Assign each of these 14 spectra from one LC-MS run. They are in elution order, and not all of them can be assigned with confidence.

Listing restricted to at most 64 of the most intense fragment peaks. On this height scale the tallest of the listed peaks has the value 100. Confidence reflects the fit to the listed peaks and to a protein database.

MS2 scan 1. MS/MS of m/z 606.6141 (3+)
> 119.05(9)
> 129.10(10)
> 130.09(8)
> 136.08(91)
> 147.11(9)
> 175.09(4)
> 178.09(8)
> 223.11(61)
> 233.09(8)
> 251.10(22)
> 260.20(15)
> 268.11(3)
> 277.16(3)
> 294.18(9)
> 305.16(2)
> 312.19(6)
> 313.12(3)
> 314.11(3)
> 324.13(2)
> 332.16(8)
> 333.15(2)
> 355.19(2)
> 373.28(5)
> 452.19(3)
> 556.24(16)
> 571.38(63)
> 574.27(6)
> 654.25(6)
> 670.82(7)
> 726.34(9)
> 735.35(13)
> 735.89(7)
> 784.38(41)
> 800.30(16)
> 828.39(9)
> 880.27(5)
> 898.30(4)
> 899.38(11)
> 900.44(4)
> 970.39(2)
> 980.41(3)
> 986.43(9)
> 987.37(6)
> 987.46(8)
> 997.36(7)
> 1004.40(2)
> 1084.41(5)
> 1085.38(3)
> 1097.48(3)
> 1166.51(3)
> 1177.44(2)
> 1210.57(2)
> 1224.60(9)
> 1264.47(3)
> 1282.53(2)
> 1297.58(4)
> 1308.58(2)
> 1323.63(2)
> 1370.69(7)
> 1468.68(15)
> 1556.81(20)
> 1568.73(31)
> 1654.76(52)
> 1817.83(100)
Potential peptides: {"YSVEDSQRS[Phospho]DPTLLK": 0.75, "YSVEDS[Phospho]QRSDPTLLK": 0.20}
Too few site-determining ions to place the modification firmly.
Neutral mass: 1816.820 Da
Peak annotations, assuming the first: 1817.83 -> prec | 136.08 -> imm(Y) | 571.38 -> y5 | 223.11 -> a2 | 1654.76 -> y14 | 784.38 -> y13²⁺ | 251.10 -> b2 | 1556.81 -> y14-H3PO4 | 260.20 -> y2 | 1468.68 -> y12 | 129.10 -> y1-H2O | 147.11 -> y1 | 1224.60 -> y10 | 233.09 -> b2-H2O | 130.09 -> y1-NH3 | 332.16 -> b3-H2O | 1370.69 -> y12-H3PO4 | 373.28 -> y3

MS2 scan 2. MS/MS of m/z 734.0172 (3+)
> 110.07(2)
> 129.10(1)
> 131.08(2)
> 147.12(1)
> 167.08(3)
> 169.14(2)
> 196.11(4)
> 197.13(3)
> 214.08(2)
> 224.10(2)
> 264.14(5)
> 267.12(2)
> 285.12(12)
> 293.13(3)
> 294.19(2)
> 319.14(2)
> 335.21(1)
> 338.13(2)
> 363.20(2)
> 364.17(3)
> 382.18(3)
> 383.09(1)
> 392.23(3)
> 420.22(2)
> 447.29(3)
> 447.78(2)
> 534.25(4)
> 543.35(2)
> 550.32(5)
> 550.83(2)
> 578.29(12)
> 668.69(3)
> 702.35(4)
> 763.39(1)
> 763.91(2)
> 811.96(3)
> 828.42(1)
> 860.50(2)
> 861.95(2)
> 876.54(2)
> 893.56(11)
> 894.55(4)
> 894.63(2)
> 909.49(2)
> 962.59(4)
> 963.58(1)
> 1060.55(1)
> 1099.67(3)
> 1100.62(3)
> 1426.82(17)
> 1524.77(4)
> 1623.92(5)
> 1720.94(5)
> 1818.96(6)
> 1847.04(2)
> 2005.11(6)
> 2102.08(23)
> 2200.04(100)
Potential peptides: {"ASGS[Phospho]PPVPVMHS[Phospho]PPRPVTVK": 0.65, "AS[Phospho]GSPPVPVMHS[Phospho]PPRPVTVK": 0.25}
Too few site-determining ions to place the modification firmly.
Neutral mass: 2199.030 Da
Peak annotations, assuming the first: 2200.04 -> prec | 1426.82 -> y13-H3PO4 | 285.12 -> b4-H3PO4 | 578.29 -> b7-H3PO4 | 893.56 -> y8 | 550.32 -> y10-H3PO4²⁺ | 962.59 -> y9-H3PO4 | 1524.77 -> y13 | 447.29 -> y8²⁺ | 811.96 -> y15-H3PO4²⁺ | 860.50 -> y16-H3PO4²⁺ | 876.54 -> y8-NH3 | 110.07 -> imm(H) | 909.49 -> y16²⁺ | 131.08 -> a2 | 543.35 -> y5 | 383.09 -> b4 | 129.10 -> y1-H2O | 1060.55 -> y9

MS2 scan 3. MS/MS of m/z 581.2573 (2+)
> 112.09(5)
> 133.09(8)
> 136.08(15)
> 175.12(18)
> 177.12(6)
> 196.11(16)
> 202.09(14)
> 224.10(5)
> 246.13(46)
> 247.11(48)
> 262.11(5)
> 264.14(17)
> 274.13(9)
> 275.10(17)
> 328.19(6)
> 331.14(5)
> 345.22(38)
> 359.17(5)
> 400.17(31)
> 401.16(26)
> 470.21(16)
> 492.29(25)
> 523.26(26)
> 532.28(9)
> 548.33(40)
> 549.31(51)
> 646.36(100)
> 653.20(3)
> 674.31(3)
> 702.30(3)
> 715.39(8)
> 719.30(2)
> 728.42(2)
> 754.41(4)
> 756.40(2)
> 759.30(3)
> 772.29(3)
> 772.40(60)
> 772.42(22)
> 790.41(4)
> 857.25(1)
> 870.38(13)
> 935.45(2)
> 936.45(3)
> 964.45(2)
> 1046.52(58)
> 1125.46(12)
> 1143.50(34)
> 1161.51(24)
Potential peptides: {"QYGS[Phospho]PGFGLR": 0.99}
Backbone bonds with an ion: 6 of 9 | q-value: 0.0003 | Neutral mass: 1160.500 Da | Order taken from the database: Q1-Y2, G3-S4, G8-L9
Peak annotations: 646.36 -> y6 | 549.31 -> y5 | 345.22 -> y3 | 492.29 -> y4 | 1161.51 -> prec | 772.42 -> y8-H3PO4 | 175.12 -> y1 | 264.14 -> a2 | 275.10 -> b2-NH3 | 136.08 -> imm(Y) | 870.38 -> y8 | 532.28 -> y5-NH3 | 715.39 -> y7-H3PO4 | 328.19 -> y3-NH3 | 359.17 -> int. PGFG | 331.14 -> b3-H2O | 653.20 -> b6-NH3 | 719.30 -> b7-H3PO4

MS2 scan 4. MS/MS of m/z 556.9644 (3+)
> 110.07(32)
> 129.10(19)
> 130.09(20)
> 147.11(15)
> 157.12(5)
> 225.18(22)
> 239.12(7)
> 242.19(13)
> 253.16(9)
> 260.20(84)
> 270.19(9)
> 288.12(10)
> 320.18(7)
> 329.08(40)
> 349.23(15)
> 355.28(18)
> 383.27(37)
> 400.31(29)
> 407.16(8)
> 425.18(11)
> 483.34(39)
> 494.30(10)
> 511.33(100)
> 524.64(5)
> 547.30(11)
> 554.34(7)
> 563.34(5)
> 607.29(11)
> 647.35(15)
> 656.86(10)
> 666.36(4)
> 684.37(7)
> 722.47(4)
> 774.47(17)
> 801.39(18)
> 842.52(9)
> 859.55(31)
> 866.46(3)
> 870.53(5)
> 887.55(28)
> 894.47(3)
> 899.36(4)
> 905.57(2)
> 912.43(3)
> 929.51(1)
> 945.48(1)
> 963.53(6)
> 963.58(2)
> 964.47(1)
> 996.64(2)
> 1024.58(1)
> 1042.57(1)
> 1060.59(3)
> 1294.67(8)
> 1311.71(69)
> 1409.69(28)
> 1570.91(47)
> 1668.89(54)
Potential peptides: {"RLLQPPS[Phospho]LHTADIK": 0.99}
Backbone bonds with an ion: 9 of 13 | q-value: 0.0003 | Neutral mass: 1667.871 Da | Order taken from the database: R1-L2, S7-L8, T10-A11
Peak annotations: 511.33 -> b4 | 260.20 -> y2 | 1311.71 -> b12-H3PO4 | 1668.89 -> prec | 483.34 -> a4 | 383.27 -> b3 | 110.07 -> imm(H) | 1409.69 -> b12 | 887.55 -> b8-H3PO4 | 130.09 -> y1-NH3 | 129.10 -> y1-H2O | 355.28 -> a3 | 774.47 -> b7-H3PO4 | 147.11 -> y1 | 547.30 -> y5 | 425.18 -> int. HTAD | 288.12 -> int. TAD | 494.30 -> b4-NH3 | 270.19 -> b2 | 253.16 -> b2-NH3 | 1294.67 -> b11 | 684.37 -> y6 | 239.12 -> int. HT | 963.53 -> y9-H3PO4 | 563.34 -> b10-H3PO4²⁺ | 666.36 -> y6-H2O | 866.46 -> y8-H3PO4 | 1060.59 -> y10-H3PO4 | 964.47 -> y8

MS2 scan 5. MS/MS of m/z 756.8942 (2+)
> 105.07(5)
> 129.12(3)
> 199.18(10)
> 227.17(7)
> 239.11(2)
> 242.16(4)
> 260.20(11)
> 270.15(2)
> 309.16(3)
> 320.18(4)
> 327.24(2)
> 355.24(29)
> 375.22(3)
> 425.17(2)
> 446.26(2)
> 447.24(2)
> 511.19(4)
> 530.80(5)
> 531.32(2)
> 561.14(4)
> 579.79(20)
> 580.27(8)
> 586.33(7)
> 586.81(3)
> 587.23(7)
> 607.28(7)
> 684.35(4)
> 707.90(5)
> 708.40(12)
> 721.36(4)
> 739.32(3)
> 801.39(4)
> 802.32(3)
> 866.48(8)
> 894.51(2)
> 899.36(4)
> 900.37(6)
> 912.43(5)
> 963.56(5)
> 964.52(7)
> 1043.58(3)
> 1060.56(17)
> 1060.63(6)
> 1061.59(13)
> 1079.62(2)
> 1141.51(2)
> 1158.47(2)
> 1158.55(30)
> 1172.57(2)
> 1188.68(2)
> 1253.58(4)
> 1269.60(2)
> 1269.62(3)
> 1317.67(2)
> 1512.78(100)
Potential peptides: {"LLQPPS[Phospho]LHTADIK": 0.60, "LLQPPSLHT[Phospho]ADIK": 0.40}
Too few site-determining ions to place the modification firmly.
Neutral mass: 1511.774 Da
Peak annotations, assuming the first: 1512.78 -> prec | 1158.55 -> y10 | 355.24 -> b3 | 579.79 -> y10²⁺ | 260.20 -> y2 | 199.18 -> a2 | 866.48 -> y8-H3PO4 | 227.17 -> b2 | 707.90 -> prec-H3PO4²⁺ | 530.80 -> y10-H3PO4²⁺ | 1253.58 -> b11 | 375.22 -> y3 | 327.24 -> a3 | 446.26 -> y4 | 1269.60 -> y11-NH3 | 1141.51 -> y10-NH3

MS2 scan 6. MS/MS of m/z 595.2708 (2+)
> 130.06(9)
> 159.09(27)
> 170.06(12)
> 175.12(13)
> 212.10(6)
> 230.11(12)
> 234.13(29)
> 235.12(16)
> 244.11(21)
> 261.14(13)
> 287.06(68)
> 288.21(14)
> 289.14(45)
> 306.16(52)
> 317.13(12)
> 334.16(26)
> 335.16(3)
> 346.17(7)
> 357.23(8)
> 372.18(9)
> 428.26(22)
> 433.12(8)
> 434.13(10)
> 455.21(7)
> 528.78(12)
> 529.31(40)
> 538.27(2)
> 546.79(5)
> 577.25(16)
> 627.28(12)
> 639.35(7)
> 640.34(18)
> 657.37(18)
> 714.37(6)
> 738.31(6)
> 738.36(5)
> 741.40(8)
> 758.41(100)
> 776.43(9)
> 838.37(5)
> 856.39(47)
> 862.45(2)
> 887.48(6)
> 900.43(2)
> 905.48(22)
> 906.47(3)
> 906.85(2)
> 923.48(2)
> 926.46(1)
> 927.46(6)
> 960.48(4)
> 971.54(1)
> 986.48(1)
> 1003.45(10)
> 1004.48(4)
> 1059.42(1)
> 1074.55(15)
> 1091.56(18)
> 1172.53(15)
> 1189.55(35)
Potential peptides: {"WFTQTAS[Phospho]LR": 0.99}
Backbone bonds with an ion: 6 of 8 | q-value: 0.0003 | Neutral mass: 1188.527 Da | Order taken from the database: T3-Q4, T5-A6
Peak annotations: 758.41 -> y7-H3PO4 | 306.16 -> a2 | 856.39 -> y7 | 529.31 -> y5-H3PO4 | 159.09 -> imm(W) | 334.16 -> b2 | 428.26 -> y4-H3PO4 | 905.48 -> y8-H3PO4 | 657.37 -> y6-H3PO4 | 288.21 -> y2 | 175.12 -> y1 | 627.28 -> y5 | 1003.45 -> y8 | 357.23 -> y3-H3PO4 | 455.21 -> y3 | 738.31 -> y6-NH3 | 838.37 -> y7-H2O

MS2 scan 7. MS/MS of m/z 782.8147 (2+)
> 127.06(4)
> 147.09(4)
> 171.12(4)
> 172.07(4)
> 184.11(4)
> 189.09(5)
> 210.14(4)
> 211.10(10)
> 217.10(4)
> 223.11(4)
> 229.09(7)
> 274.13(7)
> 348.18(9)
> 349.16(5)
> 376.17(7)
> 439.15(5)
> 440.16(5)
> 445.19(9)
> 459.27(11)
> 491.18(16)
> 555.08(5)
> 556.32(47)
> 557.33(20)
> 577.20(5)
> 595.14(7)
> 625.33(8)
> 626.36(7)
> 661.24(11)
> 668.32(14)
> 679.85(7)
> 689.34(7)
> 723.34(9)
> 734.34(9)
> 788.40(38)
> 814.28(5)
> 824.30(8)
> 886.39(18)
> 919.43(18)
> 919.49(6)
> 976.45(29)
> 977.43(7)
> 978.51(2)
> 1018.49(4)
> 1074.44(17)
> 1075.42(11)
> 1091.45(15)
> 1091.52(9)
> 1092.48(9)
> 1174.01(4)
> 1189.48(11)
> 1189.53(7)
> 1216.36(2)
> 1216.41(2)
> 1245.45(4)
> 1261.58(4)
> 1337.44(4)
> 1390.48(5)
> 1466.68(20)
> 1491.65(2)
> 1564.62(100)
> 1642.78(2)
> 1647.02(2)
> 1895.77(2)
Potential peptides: {"GGGGFDGMYS[Phospho]PGGGLR": 0.99}
Backbone bonds with an ion: 6 of 15 | Neutral mass: 1563.615 Da | Order taken from the database: G7-M8, Y9-S10, G12-R16
Peak annotations: 1564.62 -> prec | 556.32 -> y6 | 788.40 -> y8-H3PO4 | 919.43 -> y9-H3PO4 | 886.39 -> y8 | 1074.44 -> y10 | 491.18 -> b6 | 459.27 -> y5 | 1189.48 -> y11 | 661.24 -> b8-H2O | 625.33 -> y7-H3PO4 | 824.30 -> b9-H2O | 229.09 -> b4

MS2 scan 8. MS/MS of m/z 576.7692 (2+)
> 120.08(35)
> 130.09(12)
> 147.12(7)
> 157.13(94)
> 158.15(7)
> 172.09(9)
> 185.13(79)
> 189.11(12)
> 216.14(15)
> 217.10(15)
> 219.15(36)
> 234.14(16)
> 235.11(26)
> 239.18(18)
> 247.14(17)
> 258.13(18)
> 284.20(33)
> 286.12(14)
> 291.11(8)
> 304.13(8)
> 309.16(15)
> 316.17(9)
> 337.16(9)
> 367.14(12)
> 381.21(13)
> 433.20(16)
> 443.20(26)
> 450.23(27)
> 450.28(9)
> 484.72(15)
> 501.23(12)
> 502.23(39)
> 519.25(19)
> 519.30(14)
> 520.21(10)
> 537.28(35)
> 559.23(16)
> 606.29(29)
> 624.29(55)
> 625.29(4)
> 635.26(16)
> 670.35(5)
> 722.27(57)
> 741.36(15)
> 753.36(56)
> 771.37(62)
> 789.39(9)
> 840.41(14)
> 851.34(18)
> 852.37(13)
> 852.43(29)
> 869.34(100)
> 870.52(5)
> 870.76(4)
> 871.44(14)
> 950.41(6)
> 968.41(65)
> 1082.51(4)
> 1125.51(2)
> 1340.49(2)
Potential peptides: {"ALVFSSS[Phospho]FSK": 0.85, "ALVFSS[Phospho]SFSK": 0.10, "ALVFS[Phospho]SSFSK": 0.05}
Too few site-determining ions to place the modification firmly.
Backbone bonds with an ion: 5 of 9 | Neutral mass: 1151.524 Da | Order taken from the database: A1-L2, S5-S7, S9-K10
Peak annotations, assuming the first: 869.34 -> y7 | 157.13 -> a2 | 185.13 -> b2 | 968.41 -> y8 | 771.37 -> y7-H3PO4 | 722.27 -> y6 | 624.29 -> y6-H3PO4 | 284.20 -> b3 | 450.23 -> y4-H3PO4 | 851.34 -> y7-H2O | 234.14 -> y2 | 381.21 -> y3 | 130.09 -> y1-NH3 | 950.41 -> y8-H2O

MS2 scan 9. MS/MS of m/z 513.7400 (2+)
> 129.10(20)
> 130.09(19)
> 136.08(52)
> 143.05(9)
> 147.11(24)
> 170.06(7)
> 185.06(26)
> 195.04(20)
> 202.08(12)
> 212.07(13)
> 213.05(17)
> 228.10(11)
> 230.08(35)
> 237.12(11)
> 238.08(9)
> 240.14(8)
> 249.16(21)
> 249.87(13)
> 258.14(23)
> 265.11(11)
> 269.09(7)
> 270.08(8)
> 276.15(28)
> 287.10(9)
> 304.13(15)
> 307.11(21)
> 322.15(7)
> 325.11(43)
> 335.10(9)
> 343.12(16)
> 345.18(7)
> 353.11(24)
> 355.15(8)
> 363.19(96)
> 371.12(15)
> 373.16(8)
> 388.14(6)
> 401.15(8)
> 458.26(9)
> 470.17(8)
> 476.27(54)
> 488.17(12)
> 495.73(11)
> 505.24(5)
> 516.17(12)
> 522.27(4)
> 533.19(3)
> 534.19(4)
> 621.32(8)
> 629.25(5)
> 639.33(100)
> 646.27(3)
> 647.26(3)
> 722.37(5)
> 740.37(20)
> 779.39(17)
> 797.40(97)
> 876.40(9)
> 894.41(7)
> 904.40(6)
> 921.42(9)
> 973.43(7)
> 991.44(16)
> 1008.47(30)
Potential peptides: {"DNGTYLSEK": 0.99}
Backbone bonds with an ion: 7 of 8 | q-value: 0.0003 | Neutral mass: 1025.465 Da | Order taken from the database: D1-N2
Peak annotations: 639.33 -> y5 | 797.40 -> y7 | 363.19 -> y3 | 476.27 -> y4 | 136.08 -> imm(Y) | 230.08 -> b2 | 276.15 -> y2 | 147.11 -> y1 | 258.14 -> y2-H2O | 129.10 -> y1-H2O | 740.37 -> y6 | 130.09 -> y1-NH3 | 213.05 -> b2-NH3 | 779.39 -> y7-H2O | 371.12 -> b4-NH3 | 212.07 -> b2-H2O | 202.08 -> a2 | 287.10 -> b3 | 458.26 -> y4-H2O | 621.32 -> y5-H2O | 270.08 -> b3-NH3 | 345.18 -> y3-H2O | 269.09 -> b3-H2O | 894.41 -> y8-NH3 | 388.14 -> b4 | 505.24 -> prec-NH3²⁺ | 722.37 -> y6-H2O | 534.19 -> b5-NH3 | 533.19 -> b5-H2O | 646.27 -> b6-H2O | 647.26 -> b6-NH3

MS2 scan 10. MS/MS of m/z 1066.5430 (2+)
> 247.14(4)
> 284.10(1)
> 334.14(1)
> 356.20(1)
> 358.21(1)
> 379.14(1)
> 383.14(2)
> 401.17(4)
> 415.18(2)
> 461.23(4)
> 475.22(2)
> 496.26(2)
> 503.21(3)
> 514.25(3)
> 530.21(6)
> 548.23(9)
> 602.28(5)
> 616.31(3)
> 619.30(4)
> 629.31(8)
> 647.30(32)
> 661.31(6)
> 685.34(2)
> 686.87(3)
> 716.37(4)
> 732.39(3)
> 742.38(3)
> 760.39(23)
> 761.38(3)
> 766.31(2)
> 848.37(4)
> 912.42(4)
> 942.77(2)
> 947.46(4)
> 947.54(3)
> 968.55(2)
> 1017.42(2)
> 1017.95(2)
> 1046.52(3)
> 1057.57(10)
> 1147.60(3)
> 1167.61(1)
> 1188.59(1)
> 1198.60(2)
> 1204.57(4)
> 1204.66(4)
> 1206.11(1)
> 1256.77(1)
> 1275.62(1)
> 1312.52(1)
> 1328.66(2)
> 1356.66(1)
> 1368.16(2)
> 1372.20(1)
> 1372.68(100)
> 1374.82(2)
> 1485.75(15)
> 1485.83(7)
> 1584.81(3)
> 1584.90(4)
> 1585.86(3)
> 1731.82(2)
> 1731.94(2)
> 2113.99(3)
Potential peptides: {"EGDVFVIPAGSIVYSANTHR": 0.90}
Backbone bonds with an ion: 7 of 19 | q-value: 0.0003 | Neutral mass: 2131.071 Da | Order taken from the database: E1-V4, P8-G10, S11-I12, V13-Y14, S15-R20
Peak annotations: 1372.68 -> y13 | 647.30 -> b6 | 760.39 -> b7 | 1485.75 -> y14 | 548.23 -> b5 | 629.31 -> y12-H2O²⁺ | 401.17 -> b4 | 947.46 -> y8 | 732.39 -> a7 | 1147.60 -> y10 | 742.38 -> b7-H2O | 685.34 -> y6 | 1731.94 -> y16 | 1167.61 -> b12-H2O

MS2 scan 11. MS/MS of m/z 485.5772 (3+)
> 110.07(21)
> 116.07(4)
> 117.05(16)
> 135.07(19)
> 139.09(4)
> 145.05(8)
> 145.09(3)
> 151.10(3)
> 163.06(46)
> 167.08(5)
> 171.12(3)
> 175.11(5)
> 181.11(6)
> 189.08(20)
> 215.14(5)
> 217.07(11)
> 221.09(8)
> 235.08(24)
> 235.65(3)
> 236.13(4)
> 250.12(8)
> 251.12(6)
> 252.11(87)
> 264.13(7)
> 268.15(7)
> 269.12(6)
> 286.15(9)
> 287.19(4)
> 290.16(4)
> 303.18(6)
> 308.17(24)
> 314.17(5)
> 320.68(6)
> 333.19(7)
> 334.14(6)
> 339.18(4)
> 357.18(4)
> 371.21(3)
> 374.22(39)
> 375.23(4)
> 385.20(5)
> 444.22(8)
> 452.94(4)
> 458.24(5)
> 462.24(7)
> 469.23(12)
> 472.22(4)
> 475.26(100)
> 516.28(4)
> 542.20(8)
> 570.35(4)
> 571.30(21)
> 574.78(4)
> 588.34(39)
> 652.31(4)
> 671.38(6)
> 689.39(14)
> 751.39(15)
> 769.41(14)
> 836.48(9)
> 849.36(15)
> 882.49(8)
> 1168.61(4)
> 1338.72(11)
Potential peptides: {"VAHPPS[Phospho]PTLTAQR": 0.99}
Backbone bonds with an ion: 7 of 12 | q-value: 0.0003 | Neutral mass: 1453.710 Da | Order taken from the database: V1-A2, P4-P7, Q12-R13
Peak annotations: 475.26 -> y4 | 588.34 -> y5 | 374.22 -> y3 | 308.17 -> b3 | 110.07 -> imm(H) | 571.30 -> b6-H3PO4 | 849.36 -> b8-H2O | 769.41 -> b8-H3PO4 | 689.39 -> y6 | 286.15 -> y2-NH3 | 882.49 -> b9-H3PO4 | 671.38 -> y6-H2O | 303.18 -> y2 | 385.20 -> b8-H3PO4²⁺ | 458.24 -> y4-NH3 | 570.35 -> y5-H2O | 290.16 -> b3-H2O | 357.18 -> y3-NH3 | 171.12 -> b2

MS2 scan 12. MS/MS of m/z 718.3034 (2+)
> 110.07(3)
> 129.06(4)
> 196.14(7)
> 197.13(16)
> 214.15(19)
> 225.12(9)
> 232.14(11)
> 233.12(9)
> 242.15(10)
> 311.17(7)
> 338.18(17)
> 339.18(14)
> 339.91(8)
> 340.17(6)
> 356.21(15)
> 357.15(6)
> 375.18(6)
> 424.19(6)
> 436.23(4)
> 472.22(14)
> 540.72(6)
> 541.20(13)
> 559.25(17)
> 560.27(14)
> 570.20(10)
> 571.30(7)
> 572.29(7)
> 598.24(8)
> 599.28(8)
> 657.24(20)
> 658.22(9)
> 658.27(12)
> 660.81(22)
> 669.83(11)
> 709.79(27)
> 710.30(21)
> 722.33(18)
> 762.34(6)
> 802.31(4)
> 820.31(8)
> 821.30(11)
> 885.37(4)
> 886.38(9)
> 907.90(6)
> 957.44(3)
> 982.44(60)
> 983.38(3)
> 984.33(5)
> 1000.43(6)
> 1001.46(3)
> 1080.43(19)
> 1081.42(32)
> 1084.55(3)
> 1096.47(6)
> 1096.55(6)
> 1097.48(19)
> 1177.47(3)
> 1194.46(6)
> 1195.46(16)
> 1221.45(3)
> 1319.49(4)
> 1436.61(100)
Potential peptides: {"QINPYYSGNS[Phospho]GR": 0.55, "QINPYYS[Phospho]GNSGR": 0.25, "QLNPYYSGNS[Phospho]GR": 0.15}
Neutral mass: 1434.592 Da
Peak annotations, assuming the first: 982.44 -> y9-H3PO4 | 657.24 -> y6 | 1080.43 -> y9 | 722.33 -> y7-H3PO4 | 232.14 -> y2 | 242.15 -> b2 | 820.31 -> y7 | 424.19 -> int. PYY | 540.72 -> y9²⁺ | 436.23 -> b4-NH3 | 802.31 -> y7-H2O | 983.38 -> y8

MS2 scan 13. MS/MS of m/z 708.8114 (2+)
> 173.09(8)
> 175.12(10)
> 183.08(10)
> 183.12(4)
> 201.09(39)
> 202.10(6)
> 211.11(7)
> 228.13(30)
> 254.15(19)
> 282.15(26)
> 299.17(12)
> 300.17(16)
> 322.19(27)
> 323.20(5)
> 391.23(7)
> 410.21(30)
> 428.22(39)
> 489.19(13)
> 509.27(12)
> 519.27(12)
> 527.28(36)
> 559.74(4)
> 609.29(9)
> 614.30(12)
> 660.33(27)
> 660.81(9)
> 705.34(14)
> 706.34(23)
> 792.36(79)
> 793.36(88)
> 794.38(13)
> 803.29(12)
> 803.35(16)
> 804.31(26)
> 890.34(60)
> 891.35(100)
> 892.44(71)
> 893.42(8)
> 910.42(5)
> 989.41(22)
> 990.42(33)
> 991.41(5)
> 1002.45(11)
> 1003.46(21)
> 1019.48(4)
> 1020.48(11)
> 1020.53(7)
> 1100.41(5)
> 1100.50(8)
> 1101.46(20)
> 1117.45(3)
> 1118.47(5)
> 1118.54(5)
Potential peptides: {"EAVQVSGEQS[Phospho]FR": 0.99}
Backbone bonds with an ion: 4 of 11 | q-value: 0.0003 | Neutral mass: 1415.608 Da | Order taken from the database: E1-A2, V3-Q4, S6-S10, F11-R12
Peak annotations: 792.36 -> y7-H3PO4 | 890.34 -> y7 | 428.22 -> b4 | 201.09 -> b2 | 527.28 -> b5 | 228.13 -> int. VQ | 410.21 -> b4-H2O | 322.19 -> y2 | 282.15 -> b3-H2O | 989.41 -> y8 | 299.17 -> int. AVQ | 519.27 -> y4-H3PO4 | 509.27 -> b5-H2O | 183.08 -> b2-H2O | 173.09 -> a2 | 910.42 -> b9-H2O

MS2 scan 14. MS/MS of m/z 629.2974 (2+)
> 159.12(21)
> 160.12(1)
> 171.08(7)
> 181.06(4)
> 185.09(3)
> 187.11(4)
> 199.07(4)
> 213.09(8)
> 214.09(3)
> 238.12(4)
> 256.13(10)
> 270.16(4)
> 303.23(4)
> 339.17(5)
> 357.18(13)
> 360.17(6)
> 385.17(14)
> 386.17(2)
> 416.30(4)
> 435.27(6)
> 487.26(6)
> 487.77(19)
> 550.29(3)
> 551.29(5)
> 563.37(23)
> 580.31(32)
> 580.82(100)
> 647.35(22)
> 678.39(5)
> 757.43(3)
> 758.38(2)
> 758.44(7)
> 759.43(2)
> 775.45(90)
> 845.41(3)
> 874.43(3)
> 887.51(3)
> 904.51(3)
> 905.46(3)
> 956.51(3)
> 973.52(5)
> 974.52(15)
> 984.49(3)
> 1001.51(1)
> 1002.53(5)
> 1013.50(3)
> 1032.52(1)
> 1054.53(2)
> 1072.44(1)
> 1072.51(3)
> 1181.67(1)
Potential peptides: {"SVS[Phospho]EPDFIRK": 0.95}
Backbone bonds with an ion: 5 of 9 | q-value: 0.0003 | Neutral mass: 1256.580 Da | Order taken from the database: S1-V2, S3-E4, I8-K10
Peak annotations: 775.45 -> y6 | 580.31 -> prec-H3PO4²⁺ | 563.37 -> y4 | 385.17 -> b4-H3PO4 | 256.13 -> b3-H3PO4 | 487.26 -> y8-H3PO4²⁺ | 973.52 -> y8-H3PO4 | 678.39 -> y5 | 187.11 -> b2 | 416.30 -> y3 | 757.43 -> y6-H2O | 1013.50 -> b9-H3PO4

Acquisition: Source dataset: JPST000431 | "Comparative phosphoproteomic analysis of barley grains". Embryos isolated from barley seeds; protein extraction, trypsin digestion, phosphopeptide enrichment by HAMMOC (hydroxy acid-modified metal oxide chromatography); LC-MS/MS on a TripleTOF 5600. The sample: organism: Hordeum vulgare; material: seed embryo; extract: phosphopeptide enrichment (HAMMOC). The sample was digested using trypsin. Acquisition was done on TripleTOF 5600.